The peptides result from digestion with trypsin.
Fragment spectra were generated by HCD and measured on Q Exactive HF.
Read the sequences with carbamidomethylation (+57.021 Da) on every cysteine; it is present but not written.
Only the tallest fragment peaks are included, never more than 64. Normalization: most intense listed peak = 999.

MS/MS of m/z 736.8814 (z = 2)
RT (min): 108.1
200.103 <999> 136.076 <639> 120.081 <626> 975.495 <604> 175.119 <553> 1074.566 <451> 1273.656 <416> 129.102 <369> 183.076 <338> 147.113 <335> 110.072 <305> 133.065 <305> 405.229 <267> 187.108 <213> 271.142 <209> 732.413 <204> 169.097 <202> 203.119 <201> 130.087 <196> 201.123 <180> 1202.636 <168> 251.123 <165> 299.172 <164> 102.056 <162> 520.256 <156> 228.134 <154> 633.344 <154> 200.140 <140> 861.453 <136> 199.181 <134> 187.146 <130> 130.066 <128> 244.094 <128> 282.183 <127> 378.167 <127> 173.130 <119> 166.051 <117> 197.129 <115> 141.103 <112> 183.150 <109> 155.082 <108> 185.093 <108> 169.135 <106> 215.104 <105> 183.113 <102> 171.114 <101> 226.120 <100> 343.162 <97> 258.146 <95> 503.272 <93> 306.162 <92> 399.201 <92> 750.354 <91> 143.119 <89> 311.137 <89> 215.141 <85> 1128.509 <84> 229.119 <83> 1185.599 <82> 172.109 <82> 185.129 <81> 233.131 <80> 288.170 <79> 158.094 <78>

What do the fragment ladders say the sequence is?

Precursor m/z 736.8814 at 2+ works out to 1471.748 Da neutral mass.

The y ladder begins at 19.018 (water plus a proton) and is read from the C-terminus:
y1 175.119: +156.101 = R
y2 306.162: +131.043 = M
y3 405.229: +99.067 = V
y4 520.256: +115.027 = D
y5 633.344: +113.088 = L/I
y6 732.413: +99.069 = V
y7 861.453: +129.040 = E
y8 975.495: +114.042 = N
y9 1074.566: +99.071 = V
y10 1202.636: +128.070 = Q
y11 1273.656: +71.020 = A
Step from the last y ion to MH+: 199.10 = tentatively A + Q, order unknown

b series, read from the N-terminus, starting from a proton (1.007):
b2 200.103: +199.096 = tentatively A + Q, order unknown
b3 271.142: +71.039 = A
b4 399.201: +128.059 = Q

The steps fix [gap 199.096]AQVNEVLDVMR, where a mass stands for residues that they leave open. I and L are not distinguished.

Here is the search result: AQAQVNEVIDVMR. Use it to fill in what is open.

- AQ: calculated 199.096, observed 199.096
Total: 1471.745 Da calculated, 1471.748 Da from the precursor.

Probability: 99%
Peak annotations: b(2) (200.103); y(8) (975.495); y(1) (175.119); y(9) (1074.566); y(11) (1273.656); b(2)-NH3 (183.076); y(3) (405.229); internal DV-CO (187.108); b(3) (271.142); y(6) (732.413); internal EV-CO (201.123); y(10) (1202.636); internal AQV (299.172); imm. E (102.056); y(4) (520.256); internal QV (228.134); y(5) (633.344); internal QV-CO (200.140); y(7) (861.453); internal NE (244.094); internal DV (215.104); internal VNE (343.162); y(2) (306.162); b(4) (399.201); internal EV (229.119); y(10)-NH3 (1185.599); a(2) (172.109); y(1)-NH3 (158.094)